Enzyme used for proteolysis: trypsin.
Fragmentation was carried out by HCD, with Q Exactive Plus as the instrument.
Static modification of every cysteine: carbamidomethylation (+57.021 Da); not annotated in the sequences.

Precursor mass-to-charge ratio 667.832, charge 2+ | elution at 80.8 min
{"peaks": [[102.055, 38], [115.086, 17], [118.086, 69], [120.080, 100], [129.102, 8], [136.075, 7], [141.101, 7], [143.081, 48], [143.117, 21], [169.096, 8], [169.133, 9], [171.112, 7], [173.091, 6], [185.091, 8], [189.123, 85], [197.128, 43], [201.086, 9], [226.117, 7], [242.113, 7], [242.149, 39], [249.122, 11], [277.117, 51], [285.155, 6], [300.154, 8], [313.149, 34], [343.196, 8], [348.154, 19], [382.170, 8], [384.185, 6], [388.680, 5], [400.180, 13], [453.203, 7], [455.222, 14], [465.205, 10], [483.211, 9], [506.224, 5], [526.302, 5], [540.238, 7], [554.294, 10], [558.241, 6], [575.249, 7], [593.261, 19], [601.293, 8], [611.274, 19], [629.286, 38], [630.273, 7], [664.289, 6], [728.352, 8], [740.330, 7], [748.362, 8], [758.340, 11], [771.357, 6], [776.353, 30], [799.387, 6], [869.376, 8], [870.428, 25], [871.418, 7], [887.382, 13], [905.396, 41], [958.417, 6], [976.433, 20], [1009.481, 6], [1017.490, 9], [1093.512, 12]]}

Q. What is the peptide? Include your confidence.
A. AAVPSGASTGAFEAV
Reliability: 0.99

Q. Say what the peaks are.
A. 120.080: imm(F); 189.123: y2; 118.086: y1; 143.081: b2; 242.149: b3; 102.055: imm(E); 313.149: PSGA internal; 870.428: b11; 348.154: AFE internal; 115.086: a2; 400.180: PSGAS internal; 1093.512: y12; 554.294: b7; 1017.490: b12; 300.154: y3-H2O; 171.112: y2-H2O; 242.113: PSG internal; 799.387: b10